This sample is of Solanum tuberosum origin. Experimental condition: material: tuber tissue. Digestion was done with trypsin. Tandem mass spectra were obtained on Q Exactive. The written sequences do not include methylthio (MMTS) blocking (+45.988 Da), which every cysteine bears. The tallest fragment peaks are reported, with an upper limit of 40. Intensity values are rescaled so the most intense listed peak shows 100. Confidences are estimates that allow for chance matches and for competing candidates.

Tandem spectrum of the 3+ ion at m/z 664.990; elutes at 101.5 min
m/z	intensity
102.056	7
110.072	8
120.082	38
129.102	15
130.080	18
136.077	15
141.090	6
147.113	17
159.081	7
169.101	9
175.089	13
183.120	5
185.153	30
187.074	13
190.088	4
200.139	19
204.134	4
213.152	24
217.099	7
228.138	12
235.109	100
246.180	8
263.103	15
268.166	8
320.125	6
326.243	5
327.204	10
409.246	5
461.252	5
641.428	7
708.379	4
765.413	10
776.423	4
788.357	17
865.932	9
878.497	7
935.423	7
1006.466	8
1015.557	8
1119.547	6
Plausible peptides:
- DFGEETEGLHIVQEYVK - 99%
Calculated monoisotopic mass: 1991.9476 Da | Protein match: 40S ribosomal protein S12 (KY290_010407, A0ABQ7VYB3) | Residues whose order the peaks leave open: D1-F2, T6-L9, V12-E14
Peak annotations: imm. E = 102.056, imm. H = 110.072, imm. F = 120.082, y1-H2O = 129.102, imm. Y = 136.077, y1 = 147.113, a2 = 235.109, y2 = 246.180, b2 = 263.103, b3 = 320.125, y3 = 409.246, y12++ = 708.379, y6 = 765.413, y15++ = 865.932, y7 = 878.497, y8 = 1015.557